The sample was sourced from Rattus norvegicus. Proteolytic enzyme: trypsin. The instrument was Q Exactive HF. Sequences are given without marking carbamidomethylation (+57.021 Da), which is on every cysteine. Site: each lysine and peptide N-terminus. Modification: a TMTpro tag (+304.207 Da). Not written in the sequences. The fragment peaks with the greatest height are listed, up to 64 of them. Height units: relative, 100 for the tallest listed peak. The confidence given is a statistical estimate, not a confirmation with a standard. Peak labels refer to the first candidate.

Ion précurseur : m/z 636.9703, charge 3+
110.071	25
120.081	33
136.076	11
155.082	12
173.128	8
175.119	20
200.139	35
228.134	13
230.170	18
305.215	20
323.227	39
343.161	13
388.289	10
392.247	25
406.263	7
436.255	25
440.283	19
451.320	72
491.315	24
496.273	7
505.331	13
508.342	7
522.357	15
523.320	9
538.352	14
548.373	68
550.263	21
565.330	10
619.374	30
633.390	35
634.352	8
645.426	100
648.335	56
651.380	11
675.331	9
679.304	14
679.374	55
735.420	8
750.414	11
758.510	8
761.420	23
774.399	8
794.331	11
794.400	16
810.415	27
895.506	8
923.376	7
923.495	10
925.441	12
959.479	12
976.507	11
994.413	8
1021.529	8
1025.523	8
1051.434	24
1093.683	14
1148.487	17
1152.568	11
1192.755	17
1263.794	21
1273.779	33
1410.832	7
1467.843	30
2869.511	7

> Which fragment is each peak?
175.119 [y1], 550.263 [y4], 679.304 [y5], 794.331 [y6], 923.376 [y7], 994.413 [y8], 1051.434 [y9], 1148.487 [y10], 436.255 [b1], 648.335 [b3], 761.420 [b4], 136.076 [imm(Y)], 305.215 [whole tag]

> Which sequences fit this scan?
MPDLPGAEDEPYDR (confidence 0.99)